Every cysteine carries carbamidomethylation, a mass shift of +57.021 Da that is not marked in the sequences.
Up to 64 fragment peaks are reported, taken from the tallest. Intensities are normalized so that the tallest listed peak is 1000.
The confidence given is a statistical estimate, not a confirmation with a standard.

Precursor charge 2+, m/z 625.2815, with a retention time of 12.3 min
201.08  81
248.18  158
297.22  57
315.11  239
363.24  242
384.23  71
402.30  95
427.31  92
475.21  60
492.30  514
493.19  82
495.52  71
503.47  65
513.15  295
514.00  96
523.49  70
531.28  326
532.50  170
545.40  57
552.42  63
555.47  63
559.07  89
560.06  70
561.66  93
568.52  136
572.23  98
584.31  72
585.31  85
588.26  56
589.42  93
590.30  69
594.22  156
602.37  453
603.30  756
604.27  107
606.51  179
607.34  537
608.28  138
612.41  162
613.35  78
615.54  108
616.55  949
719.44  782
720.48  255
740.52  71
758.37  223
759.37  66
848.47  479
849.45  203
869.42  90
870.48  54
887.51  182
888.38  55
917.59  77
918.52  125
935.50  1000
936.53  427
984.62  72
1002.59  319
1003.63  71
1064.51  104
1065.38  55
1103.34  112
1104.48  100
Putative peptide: GGAESEVQEDTK (prob. 99%)
Elemental formula: C49H80N14O24
Precursor error: +1.2 ppm
Share of listed intensity explained: 73%
Backbone bonds with an ion: 8 of 11
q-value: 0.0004
Peptide ends: one end was not made by the enzyme
Order not shown by the fragments: V7-Q8, T11-K12
Peaks accounted for: 248.18 [y2]; 297.22 [b4-H2O]; 315.11 [b4]; 363.24 [y3]; 384.23 [b5-H2O]; 402.30 [b5]; 475.21 [y4-NH3]; 492.30 [y4]; 493.19 [y4 isotope]; 531.28 [b6]; 568.52 [y10^2]; 602.37 [y5-H2O or a7]; 603.30 [y5-NH3]; 604.27 [y5-NH3 isotope]; 612.41 [b7-H2O]; 616.55 [precursor-H2O^2]; 719.44 [y6]; 720.48 [y6 isotope]; 740.52 [b8-H2O]; 758.37 [b8]; 759.37 [b8 isotope]; 848.47 [y7]; 849.45 [y7 isotope]; 869.42 [b9-H2O]; 887.51 [b9]; 888.38 [b9 isotope]; 917.59 [y8-H2O]; 918.52 [y8-NH3]; 935.50 [y8]; 936.53 [y8 isotope]; 1002.59 [b10]; 1003.63 [b10 isotope]; 1064.51 [y9]; 1065.38 [y9 isotope]

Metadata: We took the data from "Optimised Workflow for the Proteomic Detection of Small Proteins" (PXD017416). The sample is from Bacillus subtilis subsp. subtilis str. 168. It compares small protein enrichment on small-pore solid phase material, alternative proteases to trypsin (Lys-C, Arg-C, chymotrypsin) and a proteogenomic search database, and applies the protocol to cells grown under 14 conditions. Sample conditions: strain: 168 trp+; material: cells (intracellular proteins); extract: Lys-C digest; method: LTQ Orbitrap Elite, CID. The enzyme used for digestion was trypsin. How were the ions fragmented? By CID. Fragment masses are of low resolution, good to about 0.5 m/z.